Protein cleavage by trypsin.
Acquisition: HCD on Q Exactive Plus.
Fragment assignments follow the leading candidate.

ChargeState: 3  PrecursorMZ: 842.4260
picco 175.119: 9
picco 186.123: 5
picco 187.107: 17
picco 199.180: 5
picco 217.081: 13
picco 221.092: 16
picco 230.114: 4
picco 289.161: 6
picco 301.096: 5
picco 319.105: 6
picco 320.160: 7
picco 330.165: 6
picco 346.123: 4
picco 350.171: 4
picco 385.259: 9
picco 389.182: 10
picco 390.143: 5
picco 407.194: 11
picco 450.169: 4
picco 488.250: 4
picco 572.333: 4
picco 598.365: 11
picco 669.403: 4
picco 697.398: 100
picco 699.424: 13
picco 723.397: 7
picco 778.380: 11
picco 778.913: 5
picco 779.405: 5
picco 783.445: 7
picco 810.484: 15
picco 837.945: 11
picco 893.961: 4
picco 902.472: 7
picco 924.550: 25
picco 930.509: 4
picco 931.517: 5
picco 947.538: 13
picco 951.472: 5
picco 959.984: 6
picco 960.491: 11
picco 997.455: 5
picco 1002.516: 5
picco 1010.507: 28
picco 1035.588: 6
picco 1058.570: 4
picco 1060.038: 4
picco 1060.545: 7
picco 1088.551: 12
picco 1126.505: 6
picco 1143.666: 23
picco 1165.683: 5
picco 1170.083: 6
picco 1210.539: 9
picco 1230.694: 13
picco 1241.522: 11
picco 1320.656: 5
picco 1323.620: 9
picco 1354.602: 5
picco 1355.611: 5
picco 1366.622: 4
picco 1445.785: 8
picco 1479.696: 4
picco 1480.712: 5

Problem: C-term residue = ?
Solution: Arginine, symbol R.

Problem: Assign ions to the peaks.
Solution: 175.119 is y1+ | 385.259 is y3+ | 697.398 is y6+ | 810.484 is y7+ | 947.538 is y8+ | 1143.666 is y10+ | 572.333 is y10++ | 1230.694 is y11+ | 1445.785 is y13+ | 723.397 is y13++ | 837.945 is y15++ | 902.472 is y16++ | 959.984 is y17++ | 1010.507 is y18++ | 1060.038 is y19++ | 1088.551 is y20++ | 1170.083 is y21++ | 187.107 is b2+ | 350.171 is b3+ | 407.194 is b4+ | 930.509 is y8-NH3+ | 778.913 is y14-NH3++ | 893.961 is y16-NH3++ | 951.472 is y17-NH3++ | 389.182 is b4-H2O+ | 488.250 is b5-H2O+ | 217.081 is TD internal | 221.092 is YG internal | 230.114 is TQ internal | 320.160 is VYG internal | 346.123 is TDE internal | 931.517 is y8-NH3+ 13C | 960.491 is y17++ 13C | 1060.545 is y19++ 13C

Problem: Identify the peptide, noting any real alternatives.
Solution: {"SVYGVTDETQSQSPVHIPSQPIR": "99%"}